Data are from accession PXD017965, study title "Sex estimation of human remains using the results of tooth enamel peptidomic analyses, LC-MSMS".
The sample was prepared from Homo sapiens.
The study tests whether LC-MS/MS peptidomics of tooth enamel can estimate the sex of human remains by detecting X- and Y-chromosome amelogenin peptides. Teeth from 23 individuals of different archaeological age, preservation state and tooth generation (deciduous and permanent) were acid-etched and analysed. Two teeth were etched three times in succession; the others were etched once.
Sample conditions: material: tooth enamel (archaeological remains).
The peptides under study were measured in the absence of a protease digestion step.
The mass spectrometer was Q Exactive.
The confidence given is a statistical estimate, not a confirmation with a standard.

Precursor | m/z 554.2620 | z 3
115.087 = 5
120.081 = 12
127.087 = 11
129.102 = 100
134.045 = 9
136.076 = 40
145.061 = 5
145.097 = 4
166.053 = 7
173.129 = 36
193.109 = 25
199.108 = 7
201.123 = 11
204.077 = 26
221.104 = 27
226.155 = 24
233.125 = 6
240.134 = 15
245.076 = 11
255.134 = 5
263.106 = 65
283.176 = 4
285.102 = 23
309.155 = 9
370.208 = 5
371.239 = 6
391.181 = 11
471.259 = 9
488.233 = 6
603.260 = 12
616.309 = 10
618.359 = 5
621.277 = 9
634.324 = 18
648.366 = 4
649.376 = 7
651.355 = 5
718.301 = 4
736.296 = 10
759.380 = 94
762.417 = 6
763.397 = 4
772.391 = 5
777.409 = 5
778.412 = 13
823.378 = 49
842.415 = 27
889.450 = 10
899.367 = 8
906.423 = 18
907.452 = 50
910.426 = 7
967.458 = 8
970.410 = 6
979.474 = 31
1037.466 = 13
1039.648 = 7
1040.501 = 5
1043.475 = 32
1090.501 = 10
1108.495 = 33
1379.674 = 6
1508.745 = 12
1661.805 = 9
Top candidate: SGPKTYKYDTEKED
Match confidence: 99%
Modified residues: none | Elemental formula: C72H109N17O28 | Explained intensity: 23% | Cleavages seen: 9 of 13 | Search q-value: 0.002 | Species: Homo sapiens | Precursor neutral mass: 1659.764 Da | Residues whose order the peaks leave open: S1-G2, P3-K4, T10-E11, K12-E13
Ion assignments: 134.045 is y1+ | 136.076 is Imm-Y | 145.061 is b2+ | 245.076 is y2-H2O+ | 283.176 is GPK internal | 309.155 is b6-NH3++ | 370.208 is b4+ | 391.181 is y3+ | 471.259 is b5+ | 488.233 is TEKE internal | 603.260 is y5-H2O+ | 616.309 is b6-H2O+ | 618.359 is PKTYK internal | 621.277 is y5+ | 634.324 is b6+ | 718.301 is y6-H2O+ | 736.296 is y6+ | 762.417 is b7+ | 899.367 is y7+ | 907.452 is b8-H2O+ | 1040.501 is b9+